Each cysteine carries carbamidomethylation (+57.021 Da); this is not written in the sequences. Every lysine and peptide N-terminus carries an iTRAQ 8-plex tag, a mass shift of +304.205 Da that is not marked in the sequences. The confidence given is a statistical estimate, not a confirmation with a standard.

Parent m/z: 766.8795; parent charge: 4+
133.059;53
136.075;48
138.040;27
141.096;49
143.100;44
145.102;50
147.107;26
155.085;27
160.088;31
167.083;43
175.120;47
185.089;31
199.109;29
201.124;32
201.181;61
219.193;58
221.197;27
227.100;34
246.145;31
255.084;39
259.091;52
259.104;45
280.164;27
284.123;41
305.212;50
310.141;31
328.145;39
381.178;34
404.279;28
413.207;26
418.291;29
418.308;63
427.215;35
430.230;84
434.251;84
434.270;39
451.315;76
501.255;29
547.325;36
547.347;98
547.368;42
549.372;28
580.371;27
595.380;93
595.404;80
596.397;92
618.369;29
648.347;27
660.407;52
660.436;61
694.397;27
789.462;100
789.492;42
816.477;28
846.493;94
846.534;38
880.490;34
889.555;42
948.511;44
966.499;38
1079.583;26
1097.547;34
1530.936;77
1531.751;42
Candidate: ELLEGPEASDSDIFESNPTEVAPSLN
Confidence: highly likely, 90%
Formula: C125[13C]7H206N31[15N]O51 | Monoisotopic mass: 3063.4715 Da | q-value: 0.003 | Protein: AT-rich interactive domain-containing protein (Ahy_B05g075012, A0A444Z085) | Stretches of unproven order: P6-A22, P23-S24
Annotation:
133.059;53 y1
136.075;48 none
138.040;27 none
141.096;49 none
143.100;44 none
145.102;50 none
147.107;26 none
155.085;27 none
160.088;31 none
167.083;43 none
175.120;47 none
185.089;31 none
199.109;29 none
201.124;32 none
201.181;61 none
219.193;58 none
221.197;27 none
227.100;34 none
246.145;31 y2
255.084;39 none
259.091;52 none
259.104;45 none
280.164;27 none
284.123;41 EGP internal
305.212;50 cleaved tag
310.141;31 none
328.145;39 none
381.178;34 none
404.279;28 none
413.207;26 y4-NH3
418.291;29 none
418.308;63 none
427.215;35 PTEV internal
430.230;84 y4
434.251;84 b1
434.270;39 none
451.315;76 none
501.255;29 none
547.325;36 none
547.347;98 b2
547.368;42 none
549.372;28 none
580.371;27 none
595.380;93 none
595.404;80 none
596.397;92 none
618.369;29 none
648.347;27 none
660.407;52 none
660.436;61 b3
694.397;27 none
789.462;100 b4
789.492;42 none
816.477;28 none
846.493;94 b5
846.534;38 none
880.490;34 none
889.555;42 none
948.511;44 none
966.499;38 none
1079.583;26 none
1097.547;34 none
1530.936;77 none
1531.751;42 none

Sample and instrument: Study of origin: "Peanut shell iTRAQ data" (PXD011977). Derived from Arachis hypogaea. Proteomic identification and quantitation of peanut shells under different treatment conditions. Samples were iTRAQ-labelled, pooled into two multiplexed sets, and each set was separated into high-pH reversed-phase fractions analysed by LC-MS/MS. Recorded for this sample: run type: fraction series; material: shell; extract: high-pH reversed-phase peptide fraction; itraq channels: mixed treatment conditions. Proteins were cut into peptides with trypsin. The instrument in this experiment was TripleTOF 5600.